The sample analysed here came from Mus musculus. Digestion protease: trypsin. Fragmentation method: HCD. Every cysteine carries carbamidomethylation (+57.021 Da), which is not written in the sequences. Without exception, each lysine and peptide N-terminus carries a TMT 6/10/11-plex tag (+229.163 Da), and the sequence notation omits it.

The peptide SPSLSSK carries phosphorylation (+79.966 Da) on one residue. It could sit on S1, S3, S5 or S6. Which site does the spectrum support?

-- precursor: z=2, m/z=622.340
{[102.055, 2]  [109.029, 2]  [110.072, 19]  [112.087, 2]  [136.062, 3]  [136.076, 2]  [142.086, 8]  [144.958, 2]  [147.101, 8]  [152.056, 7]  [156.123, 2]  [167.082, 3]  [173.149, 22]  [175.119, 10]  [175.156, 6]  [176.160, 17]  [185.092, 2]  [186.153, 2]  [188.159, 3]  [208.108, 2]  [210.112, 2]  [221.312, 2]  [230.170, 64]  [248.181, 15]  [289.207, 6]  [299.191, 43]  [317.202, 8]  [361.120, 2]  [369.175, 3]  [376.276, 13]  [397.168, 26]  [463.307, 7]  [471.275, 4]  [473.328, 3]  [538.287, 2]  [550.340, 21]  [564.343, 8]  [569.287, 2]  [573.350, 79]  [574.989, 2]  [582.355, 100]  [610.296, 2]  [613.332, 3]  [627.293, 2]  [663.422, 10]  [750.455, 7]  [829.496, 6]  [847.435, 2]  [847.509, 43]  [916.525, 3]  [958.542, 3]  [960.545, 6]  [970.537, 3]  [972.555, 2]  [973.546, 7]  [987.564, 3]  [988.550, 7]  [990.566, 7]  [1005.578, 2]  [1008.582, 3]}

S1 is the modified position, so the peptide reads S[Phospho]PSLSSK. Placement on S1 fits b1 at 397.168, y5 at 750.455 and y6 at 847.509; placement on S3 does not. There is a fit between b1 at 397.168, y3 at 550.340 and y6 at 847.509 and S1, and none between b1 at 397.168, y3 at 550.340 and y6 at 847.509 and S5. Take b1 at 397.168, y3 at 550.340 and y6 at 847.509: this evidence fits S1 and not S6.

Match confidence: 0.99
Labelled peaks: whole tag (230.170); a1 (369.175); y1 (376.276); b1 (397.168); y2 (463.307); y3 (550.340); precursor-98^2 (573.350); precursor-18^2 (613.332); y4 (663.422); y5 (750.455); y6-18 (829.496); y6 (847.509)